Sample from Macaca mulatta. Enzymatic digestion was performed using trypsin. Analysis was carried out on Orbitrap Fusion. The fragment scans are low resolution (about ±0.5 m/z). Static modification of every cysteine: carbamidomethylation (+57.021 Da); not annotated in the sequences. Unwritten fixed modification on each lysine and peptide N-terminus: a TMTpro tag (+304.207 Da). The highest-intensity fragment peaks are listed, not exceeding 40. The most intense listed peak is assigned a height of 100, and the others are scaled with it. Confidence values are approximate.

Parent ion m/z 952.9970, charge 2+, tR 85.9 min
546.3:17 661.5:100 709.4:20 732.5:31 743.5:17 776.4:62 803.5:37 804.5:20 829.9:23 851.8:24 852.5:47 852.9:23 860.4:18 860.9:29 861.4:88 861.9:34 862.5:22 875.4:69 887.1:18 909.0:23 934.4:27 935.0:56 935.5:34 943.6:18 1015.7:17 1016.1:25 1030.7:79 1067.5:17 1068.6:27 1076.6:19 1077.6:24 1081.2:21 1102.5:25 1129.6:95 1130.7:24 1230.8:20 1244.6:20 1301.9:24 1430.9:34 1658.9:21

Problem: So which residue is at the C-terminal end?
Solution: It is asparagine (N).

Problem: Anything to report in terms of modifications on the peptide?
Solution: No, there is none to report.

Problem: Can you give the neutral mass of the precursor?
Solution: It comes to 1903.979 Da, via (m/z − 1.00728) × 2.

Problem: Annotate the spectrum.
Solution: b3 (661.5), b4 (732.5), y7 (776.4), b5 (803.5), b5+i (804.5), b6 (860.4), y8 (875.4), b8 (1030.7), y11 (1102.5), b9 (1129.6), b9+i (1130.7), b10 (1230.8), y13 (1244.6), b11 (1301.9), b12 (1430.9), b14 (1658.9)

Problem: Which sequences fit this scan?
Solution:
#1 DIQAAGGIVTAEDLNN 0.99